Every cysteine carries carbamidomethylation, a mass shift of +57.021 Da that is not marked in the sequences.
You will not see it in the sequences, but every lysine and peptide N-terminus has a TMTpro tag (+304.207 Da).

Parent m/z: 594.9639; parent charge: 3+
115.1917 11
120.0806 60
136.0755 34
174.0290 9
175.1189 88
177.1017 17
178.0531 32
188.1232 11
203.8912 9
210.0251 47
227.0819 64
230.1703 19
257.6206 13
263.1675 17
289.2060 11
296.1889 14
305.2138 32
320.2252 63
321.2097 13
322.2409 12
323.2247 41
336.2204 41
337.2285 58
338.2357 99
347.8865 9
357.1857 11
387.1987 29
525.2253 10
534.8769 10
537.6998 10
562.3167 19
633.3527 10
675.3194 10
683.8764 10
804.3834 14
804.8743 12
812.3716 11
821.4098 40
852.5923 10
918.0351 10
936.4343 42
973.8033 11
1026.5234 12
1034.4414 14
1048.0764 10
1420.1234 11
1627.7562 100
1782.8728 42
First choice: EGAAVDDFMRPDR - near certain
Formula: C69[13C]7H120N20[15N]2O25S
Calculated mass: 1781.8691 Da
Observed mass: 1781.870 Da
Residues whose order the peaks leave open: G2-A3, V5-D6, F8-R10, P11-D12
Fragment ions: 120.0806 = immonium F; 175.1189 = y1; 305.2138 = intact tag; 387.1987 = y3; 562.3167 = b3; 633.3527 = b4; 675.3194 = y12++; 804.3834 = y6-NH3; 821.4098 = y6; 936.4343 = y7; 1034.4414 = y8-NH3; 1782.8728 = precursor

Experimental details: The enzyme used for digestion was trypsin. The mass spectrometer was Orbitrap Exploris 480. Peaks come from MaxQuant's processed lists, in which most multiply charged fragments are given as 1+.